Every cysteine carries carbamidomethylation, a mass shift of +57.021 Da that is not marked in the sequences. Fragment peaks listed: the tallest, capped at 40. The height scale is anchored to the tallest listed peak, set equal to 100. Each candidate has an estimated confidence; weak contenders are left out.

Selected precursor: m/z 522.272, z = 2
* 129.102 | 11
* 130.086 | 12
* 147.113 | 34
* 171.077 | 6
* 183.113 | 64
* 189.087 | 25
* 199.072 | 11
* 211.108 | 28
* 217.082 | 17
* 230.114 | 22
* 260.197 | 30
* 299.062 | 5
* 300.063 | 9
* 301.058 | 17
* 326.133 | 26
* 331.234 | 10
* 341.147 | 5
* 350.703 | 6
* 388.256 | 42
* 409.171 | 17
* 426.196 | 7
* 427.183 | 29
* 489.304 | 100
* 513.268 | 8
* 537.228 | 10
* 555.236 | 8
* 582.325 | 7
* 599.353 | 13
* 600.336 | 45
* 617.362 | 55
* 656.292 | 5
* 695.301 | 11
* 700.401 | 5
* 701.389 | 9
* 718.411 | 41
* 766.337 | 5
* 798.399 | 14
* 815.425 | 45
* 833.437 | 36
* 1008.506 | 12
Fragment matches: y1 at 147.113 | y2 at 260.197 | y3 at 331.234 | y4 at 388.256 | y5 at 489.304 | y6 at 617.362 | y7 at 718.411 | y8 at 833.437 | b2 at 211.108 | b3 at 326.133 | b4 at 427.183 | b5 at 555.236 | b6 at 656.292 | y1-H2O at 129.102 | y1-NH3 at 130.086 | y6-H2O at 599.353 | y6-NH3 at 600.336 | y7-H2O at 700.401 | y7-NH3 at 701.389 | y7-H2O²⁺ at 350.703 | y8-H2O at 815.425 | b4-H2O at 409.171 | b5-H2O at 537.228 | b7-H2O at 695.301 | b8-H2O at 766.337 | a2 at 183.113 | precursor-H2O²⁺ at 513.268 | int. DT-CO at 189.087 | int. DT-H2O at 199.072 | int. DT at 217.082 | int. TQ at 230.114
Top candidate: [Gln->pyro-Glu]-QVDTQTGALK
Posterior probability: 0.99
Calculated monoisotopic mass: 1042.5295 Da
Intensity explained: 91%
Bond coverage: 8 of 9
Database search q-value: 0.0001
Protein match: Cytosolic purine 5'-nucleotidase isoform X1 (LOC113497953, A0A7E5VZ43)
Position in protein: 358-367
Precursor neutral mass: 1042.529 Da
Stretches of unproven order: Q1-V2

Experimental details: Organisms in this study: Spodoptera frugiperda and Trichoplusia ni. Sample details: strain: High Five; material: cells; extract: tryptic peptides, high pH reversed-phase prefractionated; method: MaxQuant Andromeda peak list, HCD FTMS. The protease used was trypsin. Processing: isotope clusters collapsed and converted to charge 1; other peaks left as measured.